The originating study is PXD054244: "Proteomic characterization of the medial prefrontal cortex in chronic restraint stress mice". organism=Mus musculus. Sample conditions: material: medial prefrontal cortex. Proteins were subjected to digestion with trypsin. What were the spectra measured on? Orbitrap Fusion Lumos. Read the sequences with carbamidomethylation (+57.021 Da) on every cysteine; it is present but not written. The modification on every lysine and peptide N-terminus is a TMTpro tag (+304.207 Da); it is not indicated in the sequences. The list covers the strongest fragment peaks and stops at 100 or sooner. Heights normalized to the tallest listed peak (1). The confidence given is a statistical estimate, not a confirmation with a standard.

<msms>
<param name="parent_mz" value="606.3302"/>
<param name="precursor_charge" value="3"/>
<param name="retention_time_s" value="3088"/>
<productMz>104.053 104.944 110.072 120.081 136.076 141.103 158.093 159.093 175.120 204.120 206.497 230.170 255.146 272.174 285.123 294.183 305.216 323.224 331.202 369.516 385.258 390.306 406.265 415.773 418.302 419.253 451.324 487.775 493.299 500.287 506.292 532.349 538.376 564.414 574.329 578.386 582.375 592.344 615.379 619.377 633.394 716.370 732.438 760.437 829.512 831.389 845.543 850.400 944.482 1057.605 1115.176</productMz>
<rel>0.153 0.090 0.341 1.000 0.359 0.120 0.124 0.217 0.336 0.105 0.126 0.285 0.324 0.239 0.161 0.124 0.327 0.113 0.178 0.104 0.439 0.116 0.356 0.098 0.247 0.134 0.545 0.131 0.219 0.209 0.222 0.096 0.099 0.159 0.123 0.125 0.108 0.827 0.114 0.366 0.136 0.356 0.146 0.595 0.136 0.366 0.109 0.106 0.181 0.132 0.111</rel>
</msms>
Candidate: TWPAIIDTDDLPR (very strong, 99%)
Modified residues: only the fixed ones | Chemical formula: C76[13C]7H130N18[15N]2O25 | Intensity explained: 40% | Backbone bonds with an ion: 9 of 12 | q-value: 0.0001 | Observed mass: 1815.969 Da | Residues whose order the peaks leave open: P3-A4, D7-D9
Peak identities: 175.120 y1 +R, 272.174 y2 +P, 385.258 y3 +L, 500.287 y4 +D, 831.389 y7 +DTD, 944.482 y8 +I, 406.265 b1 +T, 592.344 b2 +W, 760.437 b4 +PA, 158.093 y1-NH3, 255.146 y2-NH3, 574.329 b2-H2O, 732.438 a4, 159.093 imm(W), 305.216 cleaved tag